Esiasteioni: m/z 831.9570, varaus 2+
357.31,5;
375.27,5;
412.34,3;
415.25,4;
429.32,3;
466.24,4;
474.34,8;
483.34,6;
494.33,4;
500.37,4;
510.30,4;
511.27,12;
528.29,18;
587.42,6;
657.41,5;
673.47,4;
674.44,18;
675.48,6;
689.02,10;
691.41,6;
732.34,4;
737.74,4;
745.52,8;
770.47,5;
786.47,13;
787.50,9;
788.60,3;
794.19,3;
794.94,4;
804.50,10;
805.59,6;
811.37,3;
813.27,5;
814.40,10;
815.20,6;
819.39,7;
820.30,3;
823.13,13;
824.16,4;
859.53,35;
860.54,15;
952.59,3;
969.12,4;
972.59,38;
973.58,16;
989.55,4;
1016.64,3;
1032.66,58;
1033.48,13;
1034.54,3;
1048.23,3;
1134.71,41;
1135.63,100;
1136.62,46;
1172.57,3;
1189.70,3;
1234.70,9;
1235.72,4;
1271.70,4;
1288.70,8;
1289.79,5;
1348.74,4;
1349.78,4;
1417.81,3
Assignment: LSNNVYINASLVEVK
ID confidence: firm, 99%
Molecular formula: C74H123N19O24; Share of listed intensity explained: 68%; Backbone bonds with an ion: 11 of 14; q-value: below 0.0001; Neutral mass: 1661.899 Da; Residues the ladder does not order: L1-N3, V14-K15
Annotated peaks:
357.31	y3-H2O
375.27	y3
412.34	b4-NH3
429.32	b4
474.34	y4
500.37	a5
510.30	b5-H2O
511.27	b5-NH3
528.29	b5
587.42	y5
657.41	y6-NH3
673.47	b6-H2O
674.44	y6
675.48	y6 isotope
691.41	b6
745.52	y7
786.47	b7-H2O
787.50	b7-H2O isotope
804.50	b7
805.59	b7 isotope
823.13	prec-H2O++
859.53	y8
860.54	y8 isotope
972.59	y9
973.58	y9 isotope
989.55	b9
1135.63	y10
1136.62	y10 isotope
1172.57	b11-NH3
1189.70	b11
1234.70	y11
1235.72	y11 isotope
1271.70	b12-NH3
1288.70	b12
1289.79	b12 isotope
1348.74	y12
1349.78	y12 isotope
1417.81	b13

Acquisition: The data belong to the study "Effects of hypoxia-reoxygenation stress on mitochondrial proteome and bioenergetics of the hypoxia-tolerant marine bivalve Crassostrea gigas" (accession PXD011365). Organism of origin: Magallana gigas. Sample conditions: material: gill mitochondria; extract: phosphoprotein-enriched mitochondrial proteins. Peptides were generated by digestion with trypsin. MS2 resolution: low (0.5 m/z tolerance).